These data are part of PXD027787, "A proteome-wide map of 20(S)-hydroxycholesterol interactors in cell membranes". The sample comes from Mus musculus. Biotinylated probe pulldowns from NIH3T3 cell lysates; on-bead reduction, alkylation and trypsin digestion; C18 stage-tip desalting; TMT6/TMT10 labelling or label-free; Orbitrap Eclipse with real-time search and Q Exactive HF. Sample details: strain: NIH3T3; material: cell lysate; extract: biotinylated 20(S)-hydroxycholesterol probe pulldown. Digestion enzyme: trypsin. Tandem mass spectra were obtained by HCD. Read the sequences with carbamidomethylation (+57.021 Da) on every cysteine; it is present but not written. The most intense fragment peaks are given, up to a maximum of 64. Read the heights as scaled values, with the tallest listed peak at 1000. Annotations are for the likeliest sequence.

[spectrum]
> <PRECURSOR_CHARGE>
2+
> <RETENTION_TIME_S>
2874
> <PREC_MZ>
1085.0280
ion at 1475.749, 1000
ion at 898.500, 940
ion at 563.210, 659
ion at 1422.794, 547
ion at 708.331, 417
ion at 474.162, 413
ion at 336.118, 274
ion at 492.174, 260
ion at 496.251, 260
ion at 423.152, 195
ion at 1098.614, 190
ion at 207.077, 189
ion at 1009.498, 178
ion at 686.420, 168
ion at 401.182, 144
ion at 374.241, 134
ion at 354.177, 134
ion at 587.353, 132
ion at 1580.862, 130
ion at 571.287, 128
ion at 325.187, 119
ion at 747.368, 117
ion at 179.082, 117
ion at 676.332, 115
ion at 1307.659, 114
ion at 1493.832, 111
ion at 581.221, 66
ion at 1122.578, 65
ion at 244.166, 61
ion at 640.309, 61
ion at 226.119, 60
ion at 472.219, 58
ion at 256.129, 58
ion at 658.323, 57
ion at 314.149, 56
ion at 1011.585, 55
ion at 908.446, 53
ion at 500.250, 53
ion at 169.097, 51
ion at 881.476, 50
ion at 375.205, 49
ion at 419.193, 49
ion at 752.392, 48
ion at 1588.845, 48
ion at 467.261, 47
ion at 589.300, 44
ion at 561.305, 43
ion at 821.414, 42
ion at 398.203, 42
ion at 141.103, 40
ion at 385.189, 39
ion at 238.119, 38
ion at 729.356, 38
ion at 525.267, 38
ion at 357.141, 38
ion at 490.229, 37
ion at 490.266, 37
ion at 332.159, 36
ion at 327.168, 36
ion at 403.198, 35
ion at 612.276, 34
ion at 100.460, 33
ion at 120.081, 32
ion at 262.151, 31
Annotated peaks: 141.103 int(PA-CO), 169.097 int(PA), 179.082 a1, 207.077 b1, 226.119 int(PAG), 262.151 y2, 336.118 b2, 354.177 int(PAGQ), 423.152 b3, 467.261 int(PAGQL), 492.174 b4-H2O, 496.251 y4, 563.210 b5-H2O, 581.221 b5, 708.331 y6, 821.414 y7, 908.446 y8, 1009.498 y9, 1122.578 y10, 1307.659 y12, 1475.749 y14, 1588.845 y15
Proposed sequence: (carb)-YESSALPAGQLTSLPDYASR, probability 0.90
Intensity explained: 48%
Cleavages seen: 13 of 19
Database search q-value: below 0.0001
Protein: Heat shock protein 75 kDa, mitochondrial (Trap1, Q9CQN1)
Protein positions: 472-491
Observed mass: 2168.041 Da
Order taken from the database: S4-A5, P7-A8, G9-Q10, P15-D16, Y17-A18, S19-R20